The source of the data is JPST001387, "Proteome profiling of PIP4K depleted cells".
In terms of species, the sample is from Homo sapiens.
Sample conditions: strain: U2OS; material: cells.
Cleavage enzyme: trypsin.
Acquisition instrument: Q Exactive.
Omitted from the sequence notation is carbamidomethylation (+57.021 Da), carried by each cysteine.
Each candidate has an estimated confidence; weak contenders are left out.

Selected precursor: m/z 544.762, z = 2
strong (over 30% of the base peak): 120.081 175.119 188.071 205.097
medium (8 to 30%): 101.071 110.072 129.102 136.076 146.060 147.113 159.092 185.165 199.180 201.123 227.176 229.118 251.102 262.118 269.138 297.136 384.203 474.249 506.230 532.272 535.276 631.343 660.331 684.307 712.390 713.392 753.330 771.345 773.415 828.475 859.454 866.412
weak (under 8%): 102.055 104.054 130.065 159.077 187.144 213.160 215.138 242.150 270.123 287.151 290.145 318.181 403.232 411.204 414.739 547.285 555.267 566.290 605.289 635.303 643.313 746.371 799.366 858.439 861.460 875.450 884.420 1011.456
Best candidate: VFHGNESLW
Conf.: 99%
PTMs: none
Backbone bonds with an ion: 5 of 8
Protein: Dehydrogenase/reductase SDR family member 2, mitochondrial (DHRS2, Q13268)
Position in protein: 225-233
Species: Homo sapiens
Specificity: one end was not made by the enzyme
Marked peaks: 205.097 (y1) | 318.181 (y2) | 384.203 (b3) | 555.267 (b5) | 684.307 (b6) | 771.345 (b7) | 884.420 (b8) | 753.330 (b7-H2O) | 866.412 (b8-H2O) | 102.055 (E immonium) | 110.072 (H immonium) | 120.081 (F immonium) | 159.092 (W immonium)